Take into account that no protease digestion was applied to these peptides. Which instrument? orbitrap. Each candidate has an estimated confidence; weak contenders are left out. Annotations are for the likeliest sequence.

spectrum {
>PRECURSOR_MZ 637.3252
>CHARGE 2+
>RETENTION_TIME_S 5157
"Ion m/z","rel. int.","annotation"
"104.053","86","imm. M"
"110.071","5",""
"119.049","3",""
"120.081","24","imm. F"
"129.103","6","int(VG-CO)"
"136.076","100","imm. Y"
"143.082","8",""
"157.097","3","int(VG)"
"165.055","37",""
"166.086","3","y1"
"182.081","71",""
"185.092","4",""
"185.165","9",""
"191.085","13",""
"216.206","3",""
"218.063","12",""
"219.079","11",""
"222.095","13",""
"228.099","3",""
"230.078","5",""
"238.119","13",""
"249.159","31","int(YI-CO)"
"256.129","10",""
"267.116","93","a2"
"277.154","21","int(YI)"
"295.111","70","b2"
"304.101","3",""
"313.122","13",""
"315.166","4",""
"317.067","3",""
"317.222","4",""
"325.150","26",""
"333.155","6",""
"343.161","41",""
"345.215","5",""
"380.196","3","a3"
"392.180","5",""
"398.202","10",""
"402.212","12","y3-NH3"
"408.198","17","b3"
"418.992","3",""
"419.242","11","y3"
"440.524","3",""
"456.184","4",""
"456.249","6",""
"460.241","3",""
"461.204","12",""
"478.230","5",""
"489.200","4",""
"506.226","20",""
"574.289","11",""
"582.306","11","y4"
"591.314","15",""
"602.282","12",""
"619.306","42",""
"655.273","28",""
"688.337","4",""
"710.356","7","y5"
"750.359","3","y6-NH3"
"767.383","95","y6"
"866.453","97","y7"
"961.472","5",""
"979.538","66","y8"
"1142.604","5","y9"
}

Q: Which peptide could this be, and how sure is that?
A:
1. MYIVGQYPRF, 99%

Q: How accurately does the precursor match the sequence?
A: Compared with the calculated m/z (637.3235), the error amounts to +2.6 ppm.

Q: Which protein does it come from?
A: Exportin-1 (XPO1, O14980), residues 545 to 554.